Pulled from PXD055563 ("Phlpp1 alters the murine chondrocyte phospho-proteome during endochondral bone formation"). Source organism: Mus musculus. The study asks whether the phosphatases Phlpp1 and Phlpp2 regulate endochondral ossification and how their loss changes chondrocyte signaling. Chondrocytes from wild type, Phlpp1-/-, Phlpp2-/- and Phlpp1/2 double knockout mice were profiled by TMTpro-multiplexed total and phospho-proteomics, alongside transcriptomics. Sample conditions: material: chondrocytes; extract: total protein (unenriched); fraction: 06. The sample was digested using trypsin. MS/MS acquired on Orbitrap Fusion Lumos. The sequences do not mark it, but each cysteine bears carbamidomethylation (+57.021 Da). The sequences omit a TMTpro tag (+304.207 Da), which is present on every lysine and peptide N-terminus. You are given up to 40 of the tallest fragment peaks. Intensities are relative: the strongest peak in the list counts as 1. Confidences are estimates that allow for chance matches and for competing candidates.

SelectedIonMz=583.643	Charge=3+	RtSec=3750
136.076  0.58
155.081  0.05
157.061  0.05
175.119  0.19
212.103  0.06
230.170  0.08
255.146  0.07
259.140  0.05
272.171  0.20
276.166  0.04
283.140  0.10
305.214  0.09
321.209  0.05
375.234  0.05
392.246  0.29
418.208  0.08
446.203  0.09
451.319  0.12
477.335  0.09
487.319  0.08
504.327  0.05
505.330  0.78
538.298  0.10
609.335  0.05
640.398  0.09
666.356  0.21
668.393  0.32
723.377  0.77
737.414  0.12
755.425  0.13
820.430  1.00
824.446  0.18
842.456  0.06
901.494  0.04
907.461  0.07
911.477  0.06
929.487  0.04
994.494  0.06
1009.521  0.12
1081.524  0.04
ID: SLYSSSPGGAYVTR (confident)
Mods: only the fixed ones; Chemical formula: C71[13C]7H122N18[15N]2O25; Theoretical neutral mass: 1747.9066 Da; Matched intensity: 88%; Backbone bonds with an ion: 13 of 13; Precursor neutral mass: 1747.907 Da; Order taken from the database: none
Marked peaks: 820.430: y(8) | 505.330: b(2) | 723.377: y(7) | 136.076: immonium Y | 668.393: b(3) | 392.246: b(1) | 666.356: y(6) | 175.119: y(1) | 824.446: b(5)-H2O | 755.425: b(4) | 737.414: b(4)-H2O | 538.298: y(4) | 283.140: int PGGA | 446.203: int PGGAY | 305.214: whole tag | 477.335: a(2) | 640.398: a(3) | 487.319: b(2)-H2O | 907.461: y(9) | 994.494: y(10) | 212.103: int PGG | 842.456: b(5) | 911.477: b(6)-H2O | 609.335: y(5) | 375.234: y(3) | 259.140: y(2)-NH3 | 155.081: int PG | 276.166: y(2) | 901.494: a(6) | 1081.524: y(11) | 929.487: b(6)